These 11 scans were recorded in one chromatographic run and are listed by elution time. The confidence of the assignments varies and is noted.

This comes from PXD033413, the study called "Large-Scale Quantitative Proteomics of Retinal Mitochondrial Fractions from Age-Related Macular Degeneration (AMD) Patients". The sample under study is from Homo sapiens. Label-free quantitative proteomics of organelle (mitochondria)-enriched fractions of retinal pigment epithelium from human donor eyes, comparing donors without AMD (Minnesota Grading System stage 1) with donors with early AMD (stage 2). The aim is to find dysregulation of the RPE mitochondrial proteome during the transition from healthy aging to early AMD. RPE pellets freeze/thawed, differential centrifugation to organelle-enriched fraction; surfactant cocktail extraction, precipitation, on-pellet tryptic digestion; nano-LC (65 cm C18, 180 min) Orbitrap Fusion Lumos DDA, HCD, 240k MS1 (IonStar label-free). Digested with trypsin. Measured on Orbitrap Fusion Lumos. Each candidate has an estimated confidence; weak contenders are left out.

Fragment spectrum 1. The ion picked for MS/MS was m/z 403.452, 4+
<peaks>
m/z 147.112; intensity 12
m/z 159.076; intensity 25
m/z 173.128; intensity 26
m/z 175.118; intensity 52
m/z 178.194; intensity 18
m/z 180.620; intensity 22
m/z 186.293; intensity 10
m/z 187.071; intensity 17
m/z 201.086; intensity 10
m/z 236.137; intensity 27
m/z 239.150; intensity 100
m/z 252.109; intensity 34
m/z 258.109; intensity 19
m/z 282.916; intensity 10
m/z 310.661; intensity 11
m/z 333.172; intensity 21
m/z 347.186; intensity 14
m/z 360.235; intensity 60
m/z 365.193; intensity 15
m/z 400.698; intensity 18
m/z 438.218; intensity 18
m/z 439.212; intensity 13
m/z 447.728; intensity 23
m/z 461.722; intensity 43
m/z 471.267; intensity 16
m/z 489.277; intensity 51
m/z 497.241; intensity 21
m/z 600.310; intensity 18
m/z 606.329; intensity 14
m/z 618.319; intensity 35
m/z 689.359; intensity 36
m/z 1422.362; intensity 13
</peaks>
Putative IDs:
#1 HNLK(cam)DAGEAEEGKR 65%
#2 HNLKD(cam)AGEAEEGKR 10%
Peak labels (best match):
ion	m/z
internal-DA-CO	159.076
y1	175.118
y3++	180.620
internal-DA	187.071
internal-EA	201.086
y4-H2O++	236.137
b2	252.109
internal-AGE	258.109
b5++	333.172
b3-H2O	347.186
y3	360.235
b3	365.193
y7-H2O++	400.698
y8++	438.218
b8++	461.722
y4-H2O	471.267
y4	489.277
b9++	497.241
y5-H2O	600.310
y5	618.319
y6	689.359

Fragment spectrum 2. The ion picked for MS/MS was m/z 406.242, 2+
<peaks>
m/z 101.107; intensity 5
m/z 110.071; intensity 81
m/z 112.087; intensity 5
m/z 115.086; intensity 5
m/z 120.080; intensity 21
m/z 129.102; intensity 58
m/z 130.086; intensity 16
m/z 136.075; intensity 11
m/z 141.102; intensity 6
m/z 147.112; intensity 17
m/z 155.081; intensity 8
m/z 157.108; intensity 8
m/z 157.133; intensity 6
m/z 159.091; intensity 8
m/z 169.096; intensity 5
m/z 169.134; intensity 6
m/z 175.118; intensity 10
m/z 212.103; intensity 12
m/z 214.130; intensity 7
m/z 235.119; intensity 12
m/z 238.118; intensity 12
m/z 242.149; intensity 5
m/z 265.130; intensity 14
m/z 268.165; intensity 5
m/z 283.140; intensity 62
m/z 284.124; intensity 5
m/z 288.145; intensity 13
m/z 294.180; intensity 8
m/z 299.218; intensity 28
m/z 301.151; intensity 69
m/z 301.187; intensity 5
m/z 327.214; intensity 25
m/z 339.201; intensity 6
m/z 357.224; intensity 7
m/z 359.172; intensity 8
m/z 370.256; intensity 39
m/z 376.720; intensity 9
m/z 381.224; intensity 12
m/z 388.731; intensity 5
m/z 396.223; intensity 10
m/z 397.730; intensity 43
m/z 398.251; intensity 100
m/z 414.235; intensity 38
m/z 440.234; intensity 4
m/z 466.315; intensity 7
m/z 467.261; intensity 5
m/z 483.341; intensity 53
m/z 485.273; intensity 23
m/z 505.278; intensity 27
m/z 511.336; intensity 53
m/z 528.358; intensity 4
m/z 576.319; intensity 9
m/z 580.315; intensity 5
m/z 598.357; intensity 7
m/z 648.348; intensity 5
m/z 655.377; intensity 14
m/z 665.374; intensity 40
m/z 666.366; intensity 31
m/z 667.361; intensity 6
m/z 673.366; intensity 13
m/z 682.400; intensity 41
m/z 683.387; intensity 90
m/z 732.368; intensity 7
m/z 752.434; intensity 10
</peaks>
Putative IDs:
#1 RGIALD(-h2o)GK 70%
#2 RGLALD(-h2o)GK 10%
Peak labels (best match):
ion	m/z
imm(K)	101.107
imm(R-NH3)	112.087
y1-H2O	129.102
y1-NH3	130.086
y1	147.112
b2	214.130
internal-GIA	242.149
y3-H2O	283.140
y3-NH3	284.124
a3	299.218
y3	301.151
b3	327.214
a4	370.256
b4-NH3	381.224
y4-H2O	396.223
parent-NH3++	397.730
b4	398.251
y4	414.235
y5-H2O	467.261
a5	483.341
y5	485.273
b5	511.336
y6	598.357
b7-NH3	648.348
y7	655.377
b7	665.374

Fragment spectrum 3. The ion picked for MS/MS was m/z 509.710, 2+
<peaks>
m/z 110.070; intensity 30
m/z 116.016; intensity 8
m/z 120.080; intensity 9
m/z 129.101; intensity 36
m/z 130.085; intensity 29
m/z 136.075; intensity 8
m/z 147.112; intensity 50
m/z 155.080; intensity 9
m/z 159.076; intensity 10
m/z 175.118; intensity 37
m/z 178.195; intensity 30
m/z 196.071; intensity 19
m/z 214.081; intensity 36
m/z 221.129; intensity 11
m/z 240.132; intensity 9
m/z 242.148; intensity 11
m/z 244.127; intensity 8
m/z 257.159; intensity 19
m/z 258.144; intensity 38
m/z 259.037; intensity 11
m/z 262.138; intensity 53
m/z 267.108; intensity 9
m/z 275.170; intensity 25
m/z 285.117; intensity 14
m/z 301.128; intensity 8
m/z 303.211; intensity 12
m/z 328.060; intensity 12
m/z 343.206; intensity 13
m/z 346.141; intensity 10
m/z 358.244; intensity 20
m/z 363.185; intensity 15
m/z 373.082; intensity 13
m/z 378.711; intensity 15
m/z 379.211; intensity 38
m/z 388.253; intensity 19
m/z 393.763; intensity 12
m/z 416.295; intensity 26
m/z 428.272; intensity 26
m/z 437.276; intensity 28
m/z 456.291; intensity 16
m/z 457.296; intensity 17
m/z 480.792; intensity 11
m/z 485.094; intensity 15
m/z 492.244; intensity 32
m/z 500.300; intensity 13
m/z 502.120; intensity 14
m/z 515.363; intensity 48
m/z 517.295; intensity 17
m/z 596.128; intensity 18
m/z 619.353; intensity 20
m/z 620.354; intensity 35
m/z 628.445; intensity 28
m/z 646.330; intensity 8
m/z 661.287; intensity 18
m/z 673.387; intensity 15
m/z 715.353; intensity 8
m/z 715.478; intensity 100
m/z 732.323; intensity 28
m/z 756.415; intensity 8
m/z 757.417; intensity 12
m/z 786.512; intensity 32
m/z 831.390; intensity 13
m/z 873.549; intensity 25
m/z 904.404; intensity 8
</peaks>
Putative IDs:
#1 C(pyrocam)DNEEIQK 75%
Peak labels:
ion	m/z
a1	116.016
y1-H2O	129.101
y1-NH3	130.085
y1	147.112
y2-H2O	257.159
y2-NH3	258.144
b2	259.037
y2	275.170
b3	373.082
y3	388.253
b4-NH3	485.094
b4	502.120
y4	517.295

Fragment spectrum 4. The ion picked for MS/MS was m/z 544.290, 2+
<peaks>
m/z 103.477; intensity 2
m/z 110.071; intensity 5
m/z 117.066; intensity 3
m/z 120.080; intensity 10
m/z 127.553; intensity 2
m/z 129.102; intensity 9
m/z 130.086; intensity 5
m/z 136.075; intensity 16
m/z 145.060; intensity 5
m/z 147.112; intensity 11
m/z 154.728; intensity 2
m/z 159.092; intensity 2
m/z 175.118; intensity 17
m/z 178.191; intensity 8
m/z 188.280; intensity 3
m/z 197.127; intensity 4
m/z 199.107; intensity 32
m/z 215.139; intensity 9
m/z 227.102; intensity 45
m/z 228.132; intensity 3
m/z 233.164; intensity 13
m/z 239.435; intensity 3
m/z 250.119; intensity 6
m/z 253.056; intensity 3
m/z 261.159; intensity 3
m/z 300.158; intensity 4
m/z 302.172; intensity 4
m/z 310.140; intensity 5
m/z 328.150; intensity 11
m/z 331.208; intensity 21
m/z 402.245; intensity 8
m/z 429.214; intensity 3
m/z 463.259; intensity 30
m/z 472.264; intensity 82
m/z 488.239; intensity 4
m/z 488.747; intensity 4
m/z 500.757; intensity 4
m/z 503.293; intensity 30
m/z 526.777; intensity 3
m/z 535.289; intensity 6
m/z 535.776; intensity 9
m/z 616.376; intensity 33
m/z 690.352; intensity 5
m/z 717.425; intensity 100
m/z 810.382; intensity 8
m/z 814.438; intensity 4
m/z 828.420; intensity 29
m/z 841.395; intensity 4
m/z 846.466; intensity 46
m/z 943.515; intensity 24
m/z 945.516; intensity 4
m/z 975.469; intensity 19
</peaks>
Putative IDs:
#1 GSPETLTNLR 99%
Modifications: none
Chemical formula: C45H78N14O17
Calculated monoisotopic mass: 1086.5669 Da
Intensity explained: 69%
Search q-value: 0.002
Protein match: Very-long-chain (3R)-3-hydroxyacyl-CoA dehydratase 3 (HACD3, Q9P035)
Peak labels:
ion	m/z
a2	117.066
b2	145.060
y1	175.118
internal-TL-H2O	197.127
internal-PE-CO	199.107
internal-TL	215.139
internal-PE	227.102
internal-NL	228.132
internal-PET-H2O	310.140
internal-PET	328.150
y3	402.245
y8-H2O++	463.259
y8++	472.264
y4	503.293
parent-H2O++	535.289
parent-NH3++	535.776
y5	616.376
y6	717.425
y7	846.466
y8	943.515

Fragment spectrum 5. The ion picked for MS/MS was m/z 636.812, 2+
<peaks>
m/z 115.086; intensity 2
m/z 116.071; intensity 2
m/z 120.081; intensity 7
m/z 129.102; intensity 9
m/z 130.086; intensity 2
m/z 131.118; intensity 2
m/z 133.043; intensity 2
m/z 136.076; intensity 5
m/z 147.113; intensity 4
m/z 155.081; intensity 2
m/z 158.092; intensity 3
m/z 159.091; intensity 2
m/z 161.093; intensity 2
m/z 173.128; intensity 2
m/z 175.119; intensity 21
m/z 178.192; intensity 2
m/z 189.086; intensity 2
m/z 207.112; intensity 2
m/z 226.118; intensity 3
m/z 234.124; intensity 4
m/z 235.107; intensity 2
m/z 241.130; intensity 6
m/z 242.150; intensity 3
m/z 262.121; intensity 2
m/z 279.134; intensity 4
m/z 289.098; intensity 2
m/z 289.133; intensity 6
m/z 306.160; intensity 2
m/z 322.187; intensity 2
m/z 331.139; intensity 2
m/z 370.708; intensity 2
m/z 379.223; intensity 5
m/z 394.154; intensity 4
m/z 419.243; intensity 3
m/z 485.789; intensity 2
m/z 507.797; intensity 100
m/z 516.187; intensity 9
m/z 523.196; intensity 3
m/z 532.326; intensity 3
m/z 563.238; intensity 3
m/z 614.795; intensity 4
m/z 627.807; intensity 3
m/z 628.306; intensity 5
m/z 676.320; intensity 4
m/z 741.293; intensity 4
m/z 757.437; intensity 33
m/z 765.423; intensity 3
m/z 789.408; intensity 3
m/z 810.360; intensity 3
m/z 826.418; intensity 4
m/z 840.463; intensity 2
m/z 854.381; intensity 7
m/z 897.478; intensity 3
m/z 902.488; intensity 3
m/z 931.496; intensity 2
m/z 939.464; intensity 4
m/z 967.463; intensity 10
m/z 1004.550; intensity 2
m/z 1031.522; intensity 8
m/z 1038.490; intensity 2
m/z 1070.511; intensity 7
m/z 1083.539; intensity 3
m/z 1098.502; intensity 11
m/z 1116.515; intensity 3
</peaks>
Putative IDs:
#1 C(pyrocam)DTRPQLLMR 75%
Peak labels:
ion	m/z
y1-NH3	158.092
y1	175.119
internal-PQ	226.118
internal-QL	242.150
y2-NH3	289.133
y2	306.160
y5-NH3++	322.187
y6-NH3++	370.708
y6++	379.223
y3	419.243
y8++	507.797
b4	516.187
y4	532.326
parent-H2O++	627.807
parent-H2O++ isotope	628.306
b6	741.293
y6	757.437
b7	854.381
a8	939.464
b8	967.463
a9	1070.511
b9	1098.502

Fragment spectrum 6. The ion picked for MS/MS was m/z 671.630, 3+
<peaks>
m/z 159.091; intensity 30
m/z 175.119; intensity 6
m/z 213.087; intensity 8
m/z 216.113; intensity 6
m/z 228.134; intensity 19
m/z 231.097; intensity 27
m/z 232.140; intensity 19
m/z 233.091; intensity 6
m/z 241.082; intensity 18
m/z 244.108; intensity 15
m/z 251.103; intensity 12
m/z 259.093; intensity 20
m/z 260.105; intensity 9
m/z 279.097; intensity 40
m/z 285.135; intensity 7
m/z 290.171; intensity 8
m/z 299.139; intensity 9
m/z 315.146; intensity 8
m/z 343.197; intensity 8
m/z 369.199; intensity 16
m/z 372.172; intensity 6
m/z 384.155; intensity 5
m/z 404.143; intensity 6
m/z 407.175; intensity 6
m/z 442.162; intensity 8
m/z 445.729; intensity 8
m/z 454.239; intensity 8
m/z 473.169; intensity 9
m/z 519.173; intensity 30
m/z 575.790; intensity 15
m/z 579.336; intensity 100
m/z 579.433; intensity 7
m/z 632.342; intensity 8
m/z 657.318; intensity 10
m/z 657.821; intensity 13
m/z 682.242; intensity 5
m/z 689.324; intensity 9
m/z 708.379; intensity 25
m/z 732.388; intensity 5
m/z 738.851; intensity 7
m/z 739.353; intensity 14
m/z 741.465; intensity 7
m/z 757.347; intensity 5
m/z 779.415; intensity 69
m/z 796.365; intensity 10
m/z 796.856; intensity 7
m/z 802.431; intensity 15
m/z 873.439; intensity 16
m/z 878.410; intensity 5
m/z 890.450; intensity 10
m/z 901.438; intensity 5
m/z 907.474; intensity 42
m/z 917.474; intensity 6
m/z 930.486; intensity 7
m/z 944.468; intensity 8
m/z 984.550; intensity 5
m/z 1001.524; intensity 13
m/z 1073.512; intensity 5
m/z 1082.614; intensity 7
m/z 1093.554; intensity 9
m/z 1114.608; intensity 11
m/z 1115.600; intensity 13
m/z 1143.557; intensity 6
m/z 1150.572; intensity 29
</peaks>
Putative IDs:
#1 EEYDYYGWQAEPLHGR 99%
Modifications: none
Chemical formula: C92H121N23O29
Calculated monoisotopic mass: 2011.8701 Da
Intensity explained: 70%
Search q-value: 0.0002
Protein match: Secreted frizzled-related protein 5 (SFRP5, Q5T4F7)
Peak labels:
ion	m/z
imm(W)	159.091
y1	175.119
internal-GW-CO	216.113
a2	231.097
y2	232.140
b2-H2O	241.082
internal-GW	244.108
internal-YD-CO	251.103
b2	259.093
internal-YD	279.097
y5++	290.171
internal-WQ	315.146
y3	369.199
internal-YYG	384.155
b3-H2O	404.143
internal-YDY	442.162
y8-NH3++	445.729
y8++	454.239
b4-H2O	519.173
y10++	575.790
y5	579.336
y11++	657.318
y11++ isotope	657.821
b5-H2O	682.242
y6	708.379
y12++	738.851
y7	779.415
y13++	796.365
y8-NH3	890.450
y8	907.474
y9	1093.554
y10	1150.572

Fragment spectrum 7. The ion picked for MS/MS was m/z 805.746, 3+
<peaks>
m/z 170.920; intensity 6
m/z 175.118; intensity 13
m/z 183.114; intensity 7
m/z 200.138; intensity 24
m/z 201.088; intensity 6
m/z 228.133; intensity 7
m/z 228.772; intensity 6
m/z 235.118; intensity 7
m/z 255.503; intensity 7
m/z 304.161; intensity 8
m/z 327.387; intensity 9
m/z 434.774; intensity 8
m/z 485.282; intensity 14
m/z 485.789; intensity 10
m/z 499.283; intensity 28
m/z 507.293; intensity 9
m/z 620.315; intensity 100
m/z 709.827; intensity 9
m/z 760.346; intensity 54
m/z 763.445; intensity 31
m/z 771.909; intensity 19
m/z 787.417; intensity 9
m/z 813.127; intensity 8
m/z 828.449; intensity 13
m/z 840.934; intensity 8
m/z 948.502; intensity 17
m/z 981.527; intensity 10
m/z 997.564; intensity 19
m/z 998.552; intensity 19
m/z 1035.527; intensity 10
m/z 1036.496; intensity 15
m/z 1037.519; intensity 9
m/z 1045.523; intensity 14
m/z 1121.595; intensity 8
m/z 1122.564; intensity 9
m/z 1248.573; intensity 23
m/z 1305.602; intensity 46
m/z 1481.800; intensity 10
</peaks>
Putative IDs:
#1 AEVPRPIPHIGPDYIPTEEER 99%
Modifications: none
Chemical formula: C108H167N29O34
Calculated monoisotopic mass: 2414.2230 Da
Intensity explained: 45%
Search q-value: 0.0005
Protein match: OCIA domain-containing protein 1 (OCIAD1, Q9NX40)
Peak labels:
ion	m/z
y1	175.118
b2	201.088
internal-PH	235.118
y2	304.161
b9++	499.283
y6	760.346
b7	763.445
b14++	771.909
b15++	828.449
b9	997.564
y8	1036.496
y10	1248.573
y11	1305.602

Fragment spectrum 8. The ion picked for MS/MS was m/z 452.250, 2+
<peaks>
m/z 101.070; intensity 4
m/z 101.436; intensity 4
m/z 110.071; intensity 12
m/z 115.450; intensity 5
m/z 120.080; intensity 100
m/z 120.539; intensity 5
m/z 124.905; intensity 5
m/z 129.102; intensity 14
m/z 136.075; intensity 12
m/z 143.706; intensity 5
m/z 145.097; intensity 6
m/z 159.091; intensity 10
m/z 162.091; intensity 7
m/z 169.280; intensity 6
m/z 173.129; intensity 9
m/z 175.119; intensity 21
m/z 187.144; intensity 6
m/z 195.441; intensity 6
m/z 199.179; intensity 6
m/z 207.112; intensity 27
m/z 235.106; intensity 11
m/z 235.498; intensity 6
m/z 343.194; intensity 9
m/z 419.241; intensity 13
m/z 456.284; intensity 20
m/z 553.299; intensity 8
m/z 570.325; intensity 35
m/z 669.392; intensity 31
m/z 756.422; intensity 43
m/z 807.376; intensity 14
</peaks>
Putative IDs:
#1 FSVNLD(-h2o)VK 85%
Modifications: dehydration on D6
Chemical formula: C42H66N10O12
Calculated monoisotopic mass: 902.4862 Da
Intensity explained: 65%
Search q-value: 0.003
Protein match: Alpha-crystallin B chain (CRYAB, P02511)
Peak labels:
ion	m/z
imm(F)	120.080
y1-H2O	129.102
a2	207.112
b2	235.106
y3	343.194
y4	456.284
y5-NH3	553.299
y5	570.325
y6	669.392
y7	756.422

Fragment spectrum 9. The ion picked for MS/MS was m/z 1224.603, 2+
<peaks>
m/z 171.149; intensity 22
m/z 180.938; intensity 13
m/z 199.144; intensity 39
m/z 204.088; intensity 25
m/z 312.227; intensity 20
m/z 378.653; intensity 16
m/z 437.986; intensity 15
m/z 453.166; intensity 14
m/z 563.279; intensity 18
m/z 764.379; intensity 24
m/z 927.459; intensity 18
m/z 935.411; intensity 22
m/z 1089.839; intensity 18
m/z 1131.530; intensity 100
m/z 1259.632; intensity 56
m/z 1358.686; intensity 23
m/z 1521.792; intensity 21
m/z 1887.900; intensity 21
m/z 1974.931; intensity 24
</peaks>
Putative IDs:
#1 VVLYSSDYYVKPVAMEEAQEK 90%
Modifications: none
Chemical formula: C111H170N24O36S
Calculated monoisotopic mass: 2447.1930 Da
Intensity explained: 60%
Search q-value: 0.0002
Protein match: S-arrestin (SAG, P10523)
Peak labels:
ion	m/z
a2	171.149
b2	199.144
b3	312.227
b7	764.379
y8	935.411
y10	1131.530
y11	1259.632
y12	1358.686

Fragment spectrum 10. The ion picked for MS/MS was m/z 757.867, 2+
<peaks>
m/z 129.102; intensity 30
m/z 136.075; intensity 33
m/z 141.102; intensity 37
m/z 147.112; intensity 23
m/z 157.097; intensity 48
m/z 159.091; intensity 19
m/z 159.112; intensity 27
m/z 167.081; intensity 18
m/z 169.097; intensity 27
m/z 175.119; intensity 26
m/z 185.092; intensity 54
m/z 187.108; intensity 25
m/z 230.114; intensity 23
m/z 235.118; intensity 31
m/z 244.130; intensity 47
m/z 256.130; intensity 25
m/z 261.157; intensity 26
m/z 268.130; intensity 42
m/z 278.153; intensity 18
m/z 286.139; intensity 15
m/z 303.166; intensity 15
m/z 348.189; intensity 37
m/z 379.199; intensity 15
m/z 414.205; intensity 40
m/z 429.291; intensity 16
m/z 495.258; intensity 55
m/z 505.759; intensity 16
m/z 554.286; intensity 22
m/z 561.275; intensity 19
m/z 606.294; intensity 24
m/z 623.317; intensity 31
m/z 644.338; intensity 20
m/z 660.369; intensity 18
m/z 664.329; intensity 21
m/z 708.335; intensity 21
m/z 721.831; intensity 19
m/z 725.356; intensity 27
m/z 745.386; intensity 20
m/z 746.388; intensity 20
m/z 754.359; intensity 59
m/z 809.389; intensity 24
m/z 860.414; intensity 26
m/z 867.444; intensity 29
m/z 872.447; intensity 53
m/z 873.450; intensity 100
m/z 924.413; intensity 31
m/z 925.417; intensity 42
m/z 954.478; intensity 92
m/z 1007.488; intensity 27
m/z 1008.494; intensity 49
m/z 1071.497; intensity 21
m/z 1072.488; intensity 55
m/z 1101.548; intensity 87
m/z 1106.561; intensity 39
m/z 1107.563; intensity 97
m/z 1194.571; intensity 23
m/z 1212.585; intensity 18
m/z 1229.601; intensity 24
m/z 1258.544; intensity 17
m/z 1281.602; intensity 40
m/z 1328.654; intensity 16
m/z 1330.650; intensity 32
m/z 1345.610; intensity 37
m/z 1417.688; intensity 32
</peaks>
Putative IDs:
#1 PSTQFSLMQFSNK 99%
Modifications: none
Chemical formula: C67H103N17O21S
Calculated monoisotopic mass: 1513.7235 Da
Intensity explained: 43%
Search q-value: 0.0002
Protein match: Integrin alpha-X (ITGAX, P20702)
Peak labels:
ion	m/z
y1-H2O	129.102
y1	147.112
a2	157.097
b2-H2O	167.081
b2	185.092
internal-TQ	230.114
y2-NH3	244.130
y2	261.157
b3-H2O	268.130
b3	286.139
y3	348.189
b4	414.205
y4	495.258
b5	561.275
y5-NH3	606.294
y5	623.317
y6	754.359
y7	867.444
y8	954.478
y9	1101.548
y10-NH3	1212.585
y10	1229.601
y11	1330.650
y12	1417.688

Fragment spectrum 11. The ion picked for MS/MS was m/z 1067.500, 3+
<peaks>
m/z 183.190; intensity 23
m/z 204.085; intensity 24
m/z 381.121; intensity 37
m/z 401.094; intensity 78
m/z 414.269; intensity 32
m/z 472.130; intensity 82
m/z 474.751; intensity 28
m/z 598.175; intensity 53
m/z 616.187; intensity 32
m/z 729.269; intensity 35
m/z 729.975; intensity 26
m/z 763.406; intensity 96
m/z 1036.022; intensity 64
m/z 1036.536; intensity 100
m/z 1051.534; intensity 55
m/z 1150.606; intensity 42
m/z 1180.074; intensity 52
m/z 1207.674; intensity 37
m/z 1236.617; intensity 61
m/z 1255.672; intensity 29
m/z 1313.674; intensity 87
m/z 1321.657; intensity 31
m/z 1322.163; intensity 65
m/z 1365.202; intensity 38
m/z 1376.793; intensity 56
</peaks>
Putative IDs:
#1 C(pyrocam)PC(cam)ASGLLC(cam)QPHSHSLVYVC(cam)KPTFVGSR 40%
Peak labels:
ion	m/z
b3	401.094
b4	472.130
b6-H2O	598.175
b6	616.187
b7	729.269
y7	763.406
y18++	1036.022
y9	1051.534
y10	1150.606
y20++	1180.074
y21++	1236.617
y11	1313.674
y23++	1321.657
y23++ isotope	1322.163
y24++	1365.202